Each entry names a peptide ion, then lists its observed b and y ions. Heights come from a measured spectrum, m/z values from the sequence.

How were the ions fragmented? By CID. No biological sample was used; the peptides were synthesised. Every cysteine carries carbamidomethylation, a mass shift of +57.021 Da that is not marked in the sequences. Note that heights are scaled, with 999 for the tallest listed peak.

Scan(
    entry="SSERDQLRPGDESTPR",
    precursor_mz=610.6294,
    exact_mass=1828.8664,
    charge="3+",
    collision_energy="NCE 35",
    mz=[175.071,272.172,352.154,373.219,408.696,429.701,460.215,486.746,507.752,535.273,564.294,575.242,589.294,621.297,628.323,685.818,703.301,704.321,729.334,761.342,763.887,779.858,816.385,828.385,858.395,972.486],
    intensity=[20,70,10,30,20,190,430,549,130,10,160,819,999,759,859,430,110,70,50,90,30,290,100,60,719,10],
    ion=["b2","y2","b6++","y3","b7++","y8++","b4","b8++","y9++","b9++","y10++","b5","y5","b11++","y11++","b12++","b6","y6","b13++","y7","y13++","b14++","b7","b15++","y8","b8"]
)

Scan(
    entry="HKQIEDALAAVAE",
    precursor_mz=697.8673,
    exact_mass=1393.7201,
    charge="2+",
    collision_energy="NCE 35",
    mz=[219.098,266.161,318.166,389.203,394.220,411.709,460.240,468.251,503.769,507.304,539.288,573.324,588.822,624.341,629.338,636.346,644.361,751.373,759.388,822.410,888.431,935.495,1006.532,1077.569,1176.637,1247.674],
    intensity=[21,11,32,21,21,53,63,42,116,53,599,42,999,452,32,105,84,95,11,84,21,158,200,168,63,105],
    ion=["y2","b2","y3","y4","b3","b7++","y5","b8++","b9++","b4","b10++","y6","b11++","b12++","y12++","b5","y7","b6","y8","b7","y9","b8","b9","b10","b11","b12"]
)

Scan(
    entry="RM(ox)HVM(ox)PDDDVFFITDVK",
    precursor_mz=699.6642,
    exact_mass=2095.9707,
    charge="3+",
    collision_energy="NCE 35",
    mz=[231.632,246.181,270.639,288.174,304.144,344.157,361.208,392.683,441.203,450.197,462.256,484.776,507.710,540.271,542.290,565.224,575.340,599.803,614.758,657.317,687.307,688.292,705.843,722.408,761.826,779.361,818.368,828.895,868.892,869.477,897.424,899.386,926.406,968.545,970.942,975.940,1014.413,1083.572,1129.440,1198.599,1228.509,1313.626,1375.577,1410.679],
    intensity=[10,170,100,40,30,599,50,10,290,100,180,40,150,240,130,859,220,40,500,120,779,599,50,470,380,180,240,80,70,999,60,50,529,210,20,130,10,150,40,150,30,40,20,330],
    ion=["y4++","y2","b4++","y5++","b2","b5++","y3","b6++","b3","b7++","y4","y8++","b8++","b4","y9++","b9++","y5","y10++","b10++","y11++","b5","b11++","y12++","y6","b12++","y13++","b13++","y14++","b14++","y7","y15++","b7","b15++","y8","y16++","b16++","b8","y9","b9","y10","b10","y11","b11","y12"]
)

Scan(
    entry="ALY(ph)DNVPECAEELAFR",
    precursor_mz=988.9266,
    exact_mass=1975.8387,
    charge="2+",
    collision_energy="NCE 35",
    mz=[322.187,393.224,428.158,506.309,543.185,635.351,657.228,756.296,764.394,835.431,853.349,896.866,953.408,995.461,1124.504,1142.422,1213.459,1221.557,1320.625,1342.502,1434.668,1471.545,1549.695,1584.629,1655.666,1802.734],
    intensity=[20,20,20,20,20,20,40,280,20,20,10,30,20,10,10,20,20,999,40,20,30,20,20,40,20,20],
    ion=["y2","y3","b3","y4","b4","y5","b5","b6","y6","y7","b7","y14++","y15++","y8","y9","b9","b10","y10","y11","b11","y12","b12","y13","b13","b14","b15"]
)

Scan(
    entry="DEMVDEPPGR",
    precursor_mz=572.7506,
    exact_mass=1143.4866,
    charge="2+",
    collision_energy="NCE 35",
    mz=[232.140,245.077,329.193,376.117,426.246,450.716,475.186,515.237,555.289,590.213,670.315,719.255,769.384,816.308,900.424,913.361,970.382],
    intensity=[10,140,40,260,999,250,490,20,300,100,789,749,330,30,120,10,10],
    ion=["y2","b2","y3","b3","y4","y8++","b4","y9++","y5","b5","y6","b6","y7","b7","y8","b8","b9"]
)

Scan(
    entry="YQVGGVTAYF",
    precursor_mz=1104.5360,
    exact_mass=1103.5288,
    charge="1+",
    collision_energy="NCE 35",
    mz=[391.198,448.219,505.241,600.303,604.309,657.324,705.357,714.346,776.394,813.414,939.457],
    intensity=[10,20,20,10,200,10,110,100,619,170,999],
    ion=["b3","b4","b5","y5","b6","y6","b7","y7","b8","y8","b9"]
)

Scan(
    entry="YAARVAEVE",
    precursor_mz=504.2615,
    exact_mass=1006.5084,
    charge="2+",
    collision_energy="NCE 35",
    mz=[148.060,235.108,247.129,306.145,376.171,381.201,422.730,430.735,447.209,462.246,546.277,561.314,632.352,702.378,761.394,773.415,844.452,860.462],
    intensity=[140,90,310,20,120,100,40,500,90,70,50,100,410,40,779,220,30,999],
    ion=["y1","b2","y2","b3","y3","b7++","y8++","b8++","y4","b4","y5","b5","b6","y6","b7","y7","y8","b8"]
)